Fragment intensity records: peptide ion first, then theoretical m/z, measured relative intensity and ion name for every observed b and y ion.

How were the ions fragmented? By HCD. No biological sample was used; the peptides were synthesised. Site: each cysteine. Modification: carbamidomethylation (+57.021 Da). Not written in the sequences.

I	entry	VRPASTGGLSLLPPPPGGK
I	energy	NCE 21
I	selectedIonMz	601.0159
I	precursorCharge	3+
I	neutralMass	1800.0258
#mass,Relative intensity,assignment
131.081,5,y(3)^2
147.113,3,y(1)
228.134,3,y(5)^2
256.177,10,b(2)
325.187,301,y(7)^2
358.208,4,y(4)
363.698,5,b(8)^2
381.729,42,y(8)^2
420.240,32,b(9)^2
455.261,69,y(5)
463.756,83,b(10)^2
511.299,358,b(5)
520.298,211,b(11)^2
552.314,44,y(6)
576.840,435,b(12)^2
625.367,16,b(13)^2
649.367,999,y(7)
669.368,2,b(7)
726.389,16,b(8)
762.451,67,y(8)
839.473,25,b(9)
875.535,10,y(9)
926.505,45,b(10)
962.567,11,y(10)
1039.589,147,b(11)
1152.674,81,b(12)

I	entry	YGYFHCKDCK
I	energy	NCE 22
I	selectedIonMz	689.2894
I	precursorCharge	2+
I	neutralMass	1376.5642
#mass,Relative intensity,assignment
147.113,42,y(1)
307.143,999,y(2)
384.155,115,b(3)
422.170,110,y(3)
424.181,33,y(6)^2
497.715,101,y(7)^2
531.224,57,b(4)
550.265,52,y(4)
579.247,156,y(8)^2
607.758,139,y(9)^2
616.237,106,b(9)^2
668.283,129,b(5)
710.296,209,y(5)
828.313,64,b(6)
847.355,212,y(6)
956.408,93,b(7)
994.423,111,y(7)
1071.435,752,b(8)
1231.466,49,b(9)

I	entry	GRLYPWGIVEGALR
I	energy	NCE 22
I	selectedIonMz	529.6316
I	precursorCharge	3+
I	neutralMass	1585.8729
#mass,Relative intensity,assignment
175.119,44,y(1)
214.130,2,b(2)
273.156,21,y(5)^2
288.203,32,y(2)
294.169,92,b(5)^2
322.690,407,y(6)^2
327.214,6,b(3)
359.240,48,y(3)
379.232,92,y(7)^2
387.208,120,b(6)^2
407.743,41,y(8)^2
415.719,279,b(7)^2
416.262,638,y(4)
472.261,816,b(8)^2
490.277,161,b(4)
521.795,325,b(9)^2
545.304,999,y(5)
549.309,58,y(10)^2
586.317,122,b(10)^2
587.330,32,b(5)
614.827,24,b(11)^2
644.373,825,y(6)
650.346,16,b(12)^2
706.888,3,b(13)^2
757.457,59,y(7)
773.409,122,b(6)
814.478,203,y(8)
830.431,453,b(7)
943.515,414,b(8)
1000.557,11,y(9)
1042.583,32,b(9)
1299.684,2,b(12)